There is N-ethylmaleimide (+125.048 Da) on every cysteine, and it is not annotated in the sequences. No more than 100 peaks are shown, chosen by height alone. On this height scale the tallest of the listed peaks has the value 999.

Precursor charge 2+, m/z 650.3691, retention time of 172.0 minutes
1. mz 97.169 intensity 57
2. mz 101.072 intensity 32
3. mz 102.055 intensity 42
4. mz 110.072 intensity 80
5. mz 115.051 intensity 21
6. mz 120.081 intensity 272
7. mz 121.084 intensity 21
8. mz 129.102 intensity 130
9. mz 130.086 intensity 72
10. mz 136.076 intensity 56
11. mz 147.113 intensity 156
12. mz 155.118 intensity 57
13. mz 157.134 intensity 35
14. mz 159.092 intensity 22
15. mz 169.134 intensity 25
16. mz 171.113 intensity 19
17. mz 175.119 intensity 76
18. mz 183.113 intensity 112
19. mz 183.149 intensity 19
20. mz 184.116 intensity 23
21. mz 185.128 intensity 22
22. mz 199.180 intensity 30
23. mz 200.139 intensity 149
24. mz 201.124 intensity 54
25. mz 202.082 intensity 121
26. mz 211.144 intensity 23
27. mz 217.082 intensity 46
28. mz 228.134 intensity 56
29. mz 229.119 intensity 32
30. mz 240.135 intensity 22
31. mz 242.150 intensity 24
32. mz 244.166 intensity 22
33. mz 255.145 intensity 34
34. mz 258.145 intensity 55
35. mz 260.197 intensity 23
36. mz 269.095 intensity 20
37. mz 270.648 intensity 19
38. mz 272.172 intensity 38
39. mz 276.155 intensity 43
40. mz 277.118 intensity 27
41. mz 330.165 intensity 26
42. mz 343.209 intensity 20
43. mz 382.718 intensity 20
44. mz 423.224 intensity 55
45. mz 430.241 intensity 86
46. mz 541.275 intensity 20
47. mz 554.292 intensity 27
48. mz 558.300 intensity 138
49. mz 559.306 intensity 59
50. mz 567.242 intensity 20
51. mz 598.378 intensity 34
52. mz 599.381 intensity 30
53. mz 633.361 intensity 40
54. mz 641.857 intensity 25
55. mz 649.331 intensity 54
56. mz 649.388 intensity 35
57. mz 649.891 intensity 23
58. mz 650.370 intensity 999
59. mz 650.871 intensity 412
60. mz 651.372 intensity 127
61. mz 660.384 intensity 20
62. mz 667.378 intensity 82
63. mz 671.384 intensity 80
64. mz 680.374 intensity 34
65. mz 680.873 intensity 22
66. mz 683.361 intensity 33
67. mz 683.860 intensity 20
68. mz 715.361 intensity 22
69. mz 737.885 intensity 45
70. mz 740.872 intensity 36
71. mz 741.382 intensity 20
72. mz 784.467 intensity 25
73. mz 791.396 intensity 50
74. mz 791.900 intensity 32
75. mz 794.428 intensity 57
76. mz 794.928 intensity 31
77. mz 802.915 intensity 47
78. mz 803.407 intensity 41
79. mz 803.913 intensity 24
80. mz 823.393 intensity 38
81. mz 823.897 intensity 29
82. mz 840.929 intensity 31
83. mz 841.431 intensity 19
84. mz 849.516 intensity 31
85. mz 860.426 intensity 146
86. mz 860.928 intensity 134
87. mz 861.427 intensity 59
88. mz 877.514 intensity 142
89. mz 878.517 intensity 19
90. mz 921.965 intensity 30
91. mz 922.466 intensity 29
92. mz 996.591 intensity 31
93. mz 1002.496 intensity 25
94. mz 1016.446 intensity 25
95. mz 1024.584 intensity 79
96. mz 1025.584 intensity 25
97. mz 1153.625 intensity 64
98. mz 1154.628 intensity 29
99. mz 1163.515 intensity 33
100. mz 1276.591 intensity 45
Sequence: [+26.0157]-RLEEIPLFEK
Confidence: fair
Neutral mass: 1298.724 Da
Peak identities: 102.055 -> immonium E; 120.081 -> immonium F; 121.084 -> immonium F M+1; 129.102 -> y1-H2O; 130.086 -> y1-NH3; 147.113 -> y1; 258.145 -> y2-H2O; 276.155 -> y2; 382.718 -> b6²⁺; 423.224 -> y3; 554.292 -> b4; 633.361 -> y5; 641.857 -> prec-NH3²⁺; 650.370 -> prec²⁺; 650.871 -> prec²⁺ M+1; 651.372 -> prec²⁺ M+2; 667.378 -> b5; 849.516 -> a7; 877.514 -> b7; 878.517 -> b7 M+1; 996.591 -> a8; 1024.584 -> b8; 1025.584 -> b8 M+1; 1153.625 -> b9; 1154.628 -> b9 M+1

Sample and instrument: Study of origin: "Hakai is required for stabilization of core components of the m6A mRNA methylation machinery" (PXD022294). organism=Drosophila melanogaster. Conditions of this sample: strain: S2R+; material: cells; genotype: control knockdown (lacZ dsRNA). Digest: trypsin. Fragmentation: HCD; instrument: Q Exactive Plus.